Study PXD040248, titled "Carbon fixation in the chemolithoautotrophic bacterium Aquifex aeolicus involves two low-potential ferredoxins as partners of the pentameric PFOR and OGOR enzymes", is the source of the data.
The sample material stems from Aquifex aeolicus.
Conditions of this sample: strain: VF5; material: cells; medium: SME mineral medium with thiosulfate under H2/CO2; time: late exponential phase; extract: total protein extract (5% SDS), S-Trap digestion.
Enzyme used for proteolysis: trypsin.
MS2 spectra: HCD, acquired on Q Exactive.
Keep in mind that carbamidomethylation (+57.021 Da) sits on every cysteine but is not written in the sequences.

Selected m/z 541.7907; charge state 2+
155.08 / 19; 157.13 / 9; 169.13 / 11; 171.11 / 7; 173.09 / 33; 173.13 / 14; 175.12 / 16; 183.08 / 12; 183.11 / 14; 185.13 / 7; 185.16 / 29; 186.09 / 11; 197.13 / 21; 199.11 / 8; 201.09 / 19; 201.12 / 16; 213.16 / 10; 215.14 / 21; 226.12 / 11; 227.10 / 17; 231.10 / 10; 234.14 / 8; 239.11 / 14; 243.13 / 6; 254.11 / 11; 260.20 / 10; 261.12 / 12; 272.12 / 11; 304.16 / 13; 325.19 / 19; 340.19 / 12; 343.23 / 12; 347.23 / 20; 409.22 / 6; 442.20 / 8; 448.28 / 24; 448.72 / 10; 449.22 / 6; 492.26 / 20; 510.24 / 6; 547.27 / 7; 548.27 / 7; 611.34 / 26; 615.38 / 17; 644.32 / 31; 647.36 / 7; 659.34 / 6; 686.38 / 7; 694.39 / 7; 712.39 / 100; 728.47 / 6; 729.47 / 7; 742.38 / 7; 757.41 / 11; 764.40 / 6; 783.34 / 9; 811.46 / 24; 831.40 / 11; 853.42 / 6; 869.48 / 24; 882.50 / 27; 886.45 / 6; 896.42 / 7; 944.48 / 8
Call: EAAVTYTSLK
Assignment confidence: firm
Modified residues: none; Calculated monoisotopic mass: 1081.5655 Da; Precursor mass error: +1.2 ppm; Bonds covered: 7 of 9; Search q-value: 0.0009; Organism: Aquifex aeolicus; Peptide ends: one end was not made by the enzyme; Residues the ladder does not order: E1-A2, L9-K10
Assigned peaks: [(712.39, "y6"), (173.09, "a2"), (882.50, "y8"), (611.34, "y5"), (448.28, "y4"), (811.46, "y7"), (347.23, "y3"), (201.09, "b2"), (183.08, "b2-H2O"), (254.11, "b3-H2O"), (272.12, "b3"), (260.20, "y2")]